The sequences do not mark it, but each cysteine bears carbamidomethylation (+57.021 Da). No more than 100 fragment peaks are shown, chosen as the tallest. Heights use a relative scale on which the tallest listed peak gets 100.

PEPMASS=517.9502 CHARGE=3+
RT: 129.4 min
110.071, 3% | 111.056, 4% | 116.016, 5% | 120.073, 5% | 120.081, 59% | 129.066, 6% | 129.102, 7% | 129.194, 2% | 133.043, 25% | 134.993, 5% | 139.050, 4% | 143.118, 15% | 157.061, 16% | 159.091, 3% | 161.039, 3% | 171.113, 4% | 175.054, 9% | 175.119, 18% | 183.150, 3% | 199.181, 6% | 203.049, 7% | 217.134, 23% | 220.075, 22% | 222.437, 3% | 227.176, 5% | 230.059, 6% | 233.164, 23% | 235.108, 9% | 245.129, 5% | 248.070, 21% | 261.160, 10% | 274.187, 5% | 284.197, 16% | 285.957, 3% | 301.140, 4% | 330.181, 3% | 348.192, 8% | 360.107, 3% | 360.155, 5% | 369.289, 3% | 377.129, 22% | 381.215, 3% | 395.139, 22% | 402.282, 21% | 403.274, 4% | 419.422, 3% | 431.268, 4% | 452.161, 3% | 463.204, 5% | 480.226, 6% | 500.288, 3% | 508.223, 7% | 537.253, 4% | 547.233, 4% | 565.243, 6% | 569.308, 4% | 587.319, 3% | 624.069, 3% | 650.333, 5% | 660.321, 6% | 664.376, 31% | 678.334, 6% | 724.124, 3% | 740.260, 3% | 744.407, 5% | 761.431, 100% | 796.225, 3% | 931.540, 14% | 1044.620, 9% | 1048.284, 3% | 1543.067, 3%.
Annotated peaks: 175.119 = y1 +R; 274.187 = y2 +V; 402.282 = y3 +K; 664.376 = y5 +FD; 761.431 = y6 +P; 381.215 = y6++; 931.540 = y8 +GI; 1044.620 = y9 +L; 248.070 = b2 +CS; 395.139 = b3 +F; 508.223 = b4 +I; 678.334 = b6 +LG; 500.288 = y4-NH3; 744.407 = y6-NH3; 230.059 = b2-H2O; 377.129 = b3-H2O; 660.321 = b6-H2O; 133.043 = a1; 220.075 = a2; 480.226 = a4; 650.333 = a6; 143.118 = int. LG-CO; 171.113 = int. LG; 199.181 = int. IL-CO; 217.134 = int. PF-CO; 227.176 = int. IL; 233.164 = int. FI-CO; 235.108 = int. SF; 245.129 = int. PF; 261.160 = int. FI; 284.197 = int. ILG; 330.181 = int. SFI-H2O; 348.192 = int. SFI; 360.155 = int. PFD; 431.268 = int. FILG; 587.319 = int. PFDKV; 120.081 = Imm-F
Peptide call: CSFILGIPFDKVR [99%]
Molecular formula: C72H114N18O18S; Calculated mass: 1550.8279 Da; Backbone bonds with an ion: 10 of 12; From protein: Uncharacterized protein (LtaPh_3032500, A0A640KPI4); Location: 454-466

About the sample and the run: Species in the dataset: Leishmania tarentolae and Trypanosoma cruzi cruzi. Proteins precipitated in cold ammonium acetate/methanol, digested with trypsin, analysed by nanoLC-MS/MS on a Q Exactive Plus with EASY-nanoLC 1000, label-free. The proteins had been digested by trypsin.